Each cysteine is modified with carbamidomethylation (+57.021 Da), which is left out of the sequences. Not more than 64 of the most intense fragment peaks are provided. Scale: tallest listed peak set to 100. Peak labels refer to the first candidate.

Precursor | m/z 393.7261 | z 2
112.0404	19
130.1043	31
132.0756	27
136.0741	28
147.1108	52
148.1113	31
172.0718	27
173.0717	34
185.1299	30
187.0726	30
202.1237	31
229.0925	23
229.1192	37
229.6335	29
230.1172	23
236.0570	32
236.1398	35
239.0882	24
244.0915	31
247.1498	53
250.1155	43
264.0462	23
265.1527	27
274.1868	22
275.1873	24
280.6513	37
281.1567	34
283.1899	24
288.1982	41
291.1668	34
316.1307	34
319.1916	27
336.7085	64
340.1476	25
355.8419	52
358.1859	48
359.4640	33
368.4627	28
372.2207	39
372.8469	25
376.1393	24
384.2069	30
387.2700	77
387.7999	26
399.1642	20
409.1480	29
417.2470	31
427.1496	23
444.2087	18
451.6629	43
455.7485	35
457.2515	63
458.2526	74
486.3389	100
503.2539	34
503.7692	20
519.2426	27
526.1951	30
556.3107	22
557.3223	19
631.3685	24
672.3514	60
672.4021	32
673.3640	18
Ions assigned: 172.07 b2; 288.20 y2; 336.71 y6++; 387.27 y3; 486.34 y4; 672.40 y6
Candidates, best first: {"NGEVVLR": "medium", "GGGEVIVR": "very low"}
Another sequence also explains some of the peaks.
Measured neutral mass: 785.438 Da

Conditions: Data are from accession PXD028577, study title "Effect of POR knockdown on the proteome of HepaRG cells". The origin of the sample is Homo sapiens. Conditions of this sample: strain: HepaRG; material: differentiated HepaRG cells. Protease for the digest: trypsin. Which instrument? 6550 iFunnel Q-TOF LC/MS.